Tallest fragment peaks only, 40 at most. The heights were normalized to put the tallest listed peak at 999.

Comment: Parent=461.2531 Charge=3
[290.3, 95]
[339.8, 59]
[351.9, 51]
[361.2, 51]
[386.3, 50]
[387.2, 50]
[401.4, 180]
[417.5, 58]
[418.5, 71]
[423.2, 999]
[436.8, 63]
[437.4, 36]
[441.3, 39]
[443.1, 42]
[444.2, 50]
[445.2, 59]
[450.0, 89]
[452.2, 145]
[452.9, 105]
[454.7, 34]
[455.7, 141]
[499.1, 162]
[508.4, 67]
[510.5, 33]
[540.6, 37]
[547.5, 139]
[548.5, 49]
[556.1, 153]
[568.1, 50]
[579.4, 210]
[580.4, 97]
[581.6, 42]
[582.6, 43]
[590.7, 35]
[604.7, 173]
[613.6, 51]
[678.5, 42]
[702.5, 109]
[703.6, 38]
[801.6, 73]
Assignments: 547.5 = y4+, 499.1 = y8++, 556.1 = y9++ +N, 423.2 = y10+++ +R, 386.3 = b3+ +DRN, 418.5 = b7++, 604.7 = b10++ +PFQ, 450.0 = y3+ or y7++, 548.5 = y4+ M+1
Leading candidate: DRNPPVRPFQR
Estimated confidence: 99%
Mods: none
Mass error: +0.0 ppm
Cleavages seen: 5 of 10
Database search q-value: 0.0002
Protein match: 40S ribosomal protein S26 (SELMODRAFT_77589, D8QSN6)
Position in protein: 94-104
Species: Selaginella moellendorffii
Observed mass: 1380.737 Da
Order not fixed by the main ion series: P4-R7, P8-Q10

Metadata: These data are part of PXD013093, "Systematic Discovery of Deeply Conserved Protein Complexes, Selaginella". The sample was taken from Selaginella moellendorffii. Conditions of this sample: run type: fraction series; material: green tissue; extract: native protein extract, size exclusion chromatography; fraction: SEC fraction 03. The protease here was trypsin. The instrument used was Orbitrap Fusion Lumos. Fragments were measured at unit resolution, so match them within 0.5 m/z.